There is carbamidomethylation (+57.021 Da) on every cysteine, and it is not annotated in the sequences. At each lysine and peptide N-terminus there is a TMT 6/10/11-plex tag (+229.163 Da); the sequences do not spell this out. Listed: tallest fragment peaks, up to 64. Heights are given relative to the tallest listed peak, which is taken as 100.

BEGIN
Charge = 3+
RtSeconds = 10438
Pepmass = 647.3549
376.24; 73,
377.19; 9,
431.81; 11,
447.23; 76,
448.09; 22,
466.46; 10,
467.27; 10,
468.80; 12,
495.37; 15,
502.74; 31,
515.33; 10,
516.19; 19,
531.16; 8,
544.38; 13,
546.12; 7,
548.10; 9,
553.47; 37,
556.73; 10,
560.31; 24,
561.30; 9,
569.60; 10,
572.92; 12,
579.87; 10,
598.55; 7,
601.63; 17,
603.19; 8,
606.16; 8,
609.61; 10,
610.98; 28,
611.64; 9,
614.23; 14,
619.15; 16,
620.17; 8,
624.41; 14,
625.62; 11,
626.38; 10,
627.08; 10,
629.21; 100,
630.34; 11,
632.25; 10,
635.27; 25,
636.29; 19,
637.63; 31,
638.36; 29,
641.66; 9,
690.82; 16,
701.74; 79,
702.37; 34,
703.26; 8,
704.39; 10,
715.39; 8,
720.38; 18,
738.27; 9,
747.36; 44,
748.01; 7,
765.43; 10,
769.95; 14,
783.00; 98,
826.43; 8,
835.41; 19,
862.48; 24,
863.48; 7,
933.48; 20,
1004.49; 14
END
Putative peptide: SVEFAVAATDCIAK
Confidence in the match: near certain, 99%
Other candidates: none
Chemical formula: C80[13C]8H144N18[15N]2O26S
Monoisotopic mass: 1939.0490 Da
Precursor mass error: -3.2 ppm
Matched intensity: 48%
Backbone bonds with an ion: 8 of 13
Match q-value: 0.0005
Specificity: one end was not made by the enzyme
Order not fixed by the main ion series: S1-V6
Fragment annotation:
376.24,y1 +K
447.23,y2 +A
560.31,y3 +I
720.38,y4 +C
835.41,y5 +D
862.48,b6
933.48,b7 +A
1004.49,b8 +A
502.74,b8^2
553.47,b9^2 +T
610.98,b10^2 +D
690.82,b11^2 +C
747.36,b12^2 +I
783.00,b13^2 +A
702.37,y4-18
641.66,p-18^3
377.19,y1 M+1
448.09,y2 M+1
561.30,y3 M+1
703.26,y4-18 M+1
863.48,b6 M+1

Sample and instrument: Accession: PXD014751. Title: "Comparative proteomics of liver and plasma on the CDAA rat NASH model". The material is from Rattus norvegicus. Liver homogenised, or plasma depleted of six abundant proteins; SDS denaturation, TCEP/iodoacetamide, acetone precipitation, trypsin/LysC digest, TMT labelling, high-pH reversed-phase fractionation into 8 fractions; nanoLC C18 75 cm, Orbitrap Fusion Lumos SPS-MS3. Sample details: strain: Han Wistar (RjHan:WI); time: 12 weeks on diet; diet: CDAA and CSAA animals mixed in one TMT plex. Protease used: trypsin. Data were collected with CID fragmentation on Orbitrap Fusion Lumos. Fragment masses are of low resolution, good to about 0.5 m/z.